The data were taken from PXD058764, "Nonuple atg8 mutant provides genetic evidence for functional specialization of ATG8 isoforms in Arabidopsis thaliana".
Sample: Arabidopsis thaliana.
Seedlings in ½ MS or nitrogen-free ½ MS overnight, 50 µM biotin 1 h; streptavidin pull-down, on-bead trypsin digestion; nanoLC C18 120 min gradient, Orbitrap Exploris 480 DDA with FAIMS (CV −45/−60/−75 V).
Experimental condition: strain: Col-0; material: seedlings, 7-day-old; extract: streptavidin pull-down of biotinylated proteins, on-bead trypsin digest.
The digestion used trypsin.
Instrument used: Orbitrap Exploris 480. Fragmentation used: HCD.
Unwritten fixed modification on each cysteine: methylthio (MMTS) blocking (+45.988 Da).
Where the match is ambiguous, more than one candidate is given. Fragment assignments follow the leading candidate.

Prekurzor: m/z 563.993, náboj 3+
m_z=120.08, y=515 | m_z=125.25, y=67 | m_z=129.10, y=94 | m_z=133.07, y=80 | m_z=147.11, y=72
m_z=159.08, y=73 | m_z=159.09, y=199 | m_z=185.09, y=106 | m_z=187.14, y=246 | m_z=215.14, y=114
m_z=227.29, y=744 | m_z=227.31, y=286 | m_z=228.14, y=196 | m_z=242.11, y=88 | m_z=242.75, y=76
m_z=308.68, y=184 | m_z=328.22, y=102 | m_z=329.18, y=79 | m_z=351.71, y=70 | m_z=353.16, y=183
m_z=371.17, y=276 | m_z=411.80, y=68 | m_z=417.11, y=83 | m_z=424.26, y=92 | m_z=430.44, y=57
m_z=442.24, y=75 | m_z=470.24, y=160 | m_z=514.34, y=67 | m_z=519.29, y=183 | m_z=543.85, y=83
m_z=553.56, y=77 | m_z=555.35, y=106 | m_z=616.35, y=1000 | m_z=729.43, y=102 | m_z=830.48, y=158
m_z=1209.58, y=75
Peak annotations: 147.11 y1 +K, 519.29 y4 +SWV, 616.35 y5 +P, 308.68 y5(2+), 729.43 y6 +L, 830.48 y7 +T, 228.14 b2 +VQ, 329.18 b3 +T, 555.35 b5 +LL, 129.10 y1-H2O, 424.26 b4-H2O, 159.08 internal SA, 185.09 internal PS, 187.14 internal TL-CO, 215.14 internal TL, 328.22 internal TLL, 353.16 internal PSW-H2O, 371.17 internal PSW, 470.24 internal PSWV, 120.08 imm(F), 159.09 imm(W)
Putative peptide: VQTLLFSATLPSWVK
Est. probability: 99%
PTMs: none | Formula: C81H128N18O21 | Matched intensity: 68% | Measured neutral mass: 1688.957 Da | Residues the ladder does not order: V1-Q2, F6-A8, S12-V14